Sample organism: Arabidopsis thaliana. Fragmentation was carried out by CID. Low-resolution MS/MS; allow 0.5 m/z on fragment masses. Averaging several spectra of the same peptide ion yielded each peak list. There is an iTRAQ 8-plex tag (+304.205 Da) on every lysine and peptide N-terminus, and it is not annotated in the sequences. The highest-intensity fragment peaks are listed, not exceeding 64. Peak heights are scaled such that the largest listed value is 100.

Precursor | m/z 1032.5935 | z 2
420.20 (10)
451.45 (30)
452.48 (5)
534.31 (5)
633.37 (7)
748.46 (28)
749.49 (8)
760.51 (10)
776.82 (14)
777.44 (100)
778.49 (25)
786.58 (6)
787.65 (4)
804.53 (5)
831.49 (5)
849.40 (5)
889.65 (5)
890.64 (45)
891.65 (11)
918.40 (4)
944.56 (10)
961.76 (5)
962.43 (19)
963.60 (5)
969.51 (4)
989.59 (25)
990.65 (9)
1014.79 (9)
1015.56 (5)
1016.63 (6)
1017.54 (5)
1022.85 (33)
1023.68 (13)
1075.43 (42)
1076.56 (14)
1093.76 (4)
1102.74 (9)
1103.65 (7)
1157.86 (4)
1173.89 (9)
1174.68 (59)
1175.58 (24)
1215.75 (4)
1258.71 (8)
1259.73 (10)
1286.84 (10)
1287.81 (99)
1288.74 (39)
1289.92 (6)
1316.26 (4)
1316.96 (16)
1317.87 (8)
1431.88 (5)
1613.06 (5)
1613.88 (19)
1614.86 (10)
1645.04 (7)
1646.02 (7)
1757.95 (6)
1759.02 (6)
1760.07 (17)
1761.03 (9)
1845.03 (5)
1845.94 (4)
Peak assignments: y1 = 451.45, y4 = 777.44, y5 = 890.64, y6 = 989.59, y7 = 1102.74, y8 = 1215.75, y9 = 1316.96, y10 = 1431.88, y12 = 1645.04, b1 = 420.20, b2 = 534.31, b3 = 633.37, b4 = 748.46, b5 = 849.40, b6 = 962.43, b7 = 1075.43, b8 = 1174.68, b9 = 1287.81, b12 = 1613.88, y4-NH3 = 760.51, b5-H2O = 831.49, b6-H2O = 944.56, a9 = 1259.73, y1 13C = 452.48, b4 13C = 749.49, y4 13C = 778.49, y5 13C = 891.65, b6 13C = 963.60, y6 13C = 990.65, b7 13C = 1076.56, y7 13C = 1103.65, b8 13C = 1175.58, b9 13C = 1288.74, y9 13C = 1317.87, b12 13C = 1614.86, y12 13C = 1646.02
Peptide: DNVDTLIVIPNDK [confident, 99%]
Modified residues: only the fixed ones
Calculated mass: 2063.1724 Da
Backbone bonds with an ion: 10 of 12
Stretches of unproven order: P10-D12